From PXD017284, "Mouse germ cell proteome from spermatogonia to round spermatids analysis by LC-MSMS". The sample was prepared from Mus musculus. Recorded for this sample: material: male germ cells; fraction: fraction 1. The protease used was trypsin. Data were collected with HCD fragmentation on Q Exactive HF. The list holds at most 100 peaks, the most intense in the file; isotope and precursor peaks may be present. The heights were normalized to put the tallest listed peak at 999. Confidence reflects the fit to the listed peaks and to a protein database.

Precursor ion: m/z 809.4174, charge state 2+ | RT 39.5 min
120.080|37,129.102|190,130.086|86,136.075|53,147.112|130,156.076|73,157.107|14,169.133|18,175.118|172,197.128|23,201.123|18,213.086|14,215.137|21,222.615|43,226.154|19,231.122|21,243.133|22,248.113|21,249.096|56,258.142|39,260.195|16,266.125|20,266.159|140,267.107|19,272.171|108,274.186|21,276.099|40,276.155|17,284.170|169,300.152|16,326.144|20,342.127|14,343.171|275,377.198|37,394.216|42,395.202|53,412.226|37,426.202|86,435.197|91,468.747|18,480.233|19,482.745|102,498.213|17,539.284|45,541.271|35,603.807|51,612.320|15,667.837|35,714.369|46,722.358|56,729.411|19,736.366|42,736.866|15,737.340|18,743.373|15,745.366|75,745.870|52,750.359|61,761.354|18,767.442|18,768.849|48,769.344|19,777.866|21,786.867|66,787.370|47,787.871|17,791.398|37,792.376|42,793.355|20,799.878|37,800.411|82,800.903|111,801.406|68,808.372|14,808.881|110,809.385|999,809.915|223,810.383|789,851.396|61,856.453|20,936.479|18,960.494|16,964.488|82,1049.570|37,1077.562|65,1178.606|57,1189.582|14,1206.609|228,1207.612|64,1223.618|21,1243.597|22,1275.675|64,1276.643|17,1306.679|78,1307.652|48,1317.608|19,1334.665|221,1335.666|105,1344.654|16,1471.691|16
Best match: RADHLEELLEQHK - high, 99%
Modifications: none
Molecular formula: C69H112N22O23
Calculated mass: 1616.8271 Da
Matched intensity: 43%
Bonds covered: 9 of 12
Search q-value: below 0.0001
From protein: Centrosomal protein of 131 kDa (Cep131, Q62036)
Residues: 1041-1053
Protein's organism: Mus musculus
Measured neutral mass: 1616.820 Da
Order not shown by the fragments: R1-D3, L5-E6
Ion assignments: 129.102 -> y1-H2O, 130.086 -> y1-NH3, 147.112 -> y1, 215.137 -> internal LE-CO, 243.133 -> internal LE, 266.125 -> internal QH, 266.159 -> y2-H2O, 284.170 -> y2, 326.144 -> b3-NH3, 343.171 -> b3, 394.216 -> y3-H2O, 395.202 -> y3-NH3, 412.226 -> y3, 426.202 -> b7 2+, 480.233 -> b4, 482.745 -> b8 2+, 539.284 -> b9 2+, 541.271 -> y4, 603.807 -> b10 2+, 667.837 -> b11 2+, 722.358 -> b6, 736.366 -> b12 2+, 736.866 -> b12 2+ 13C, 767.442 -> y6, 800.411 -> precursor-H2O 2+, 800.903 -> precursor-NH3 2+, 801.406 -> precursor-NH3 2+ 13C, 851.396 -> b7, 964.488 -> b8, 1049.570 -> a9, 1077.562 -> b9, 1178.606 -> a10, 1189.582 -> b10-NH3, 1206.609 -> b10, 1207.612 -> b10 13C, 1275.675 -> y10, 1306.679 -> a11, 1334.665 -> b11, 1335.666 -> b11 13C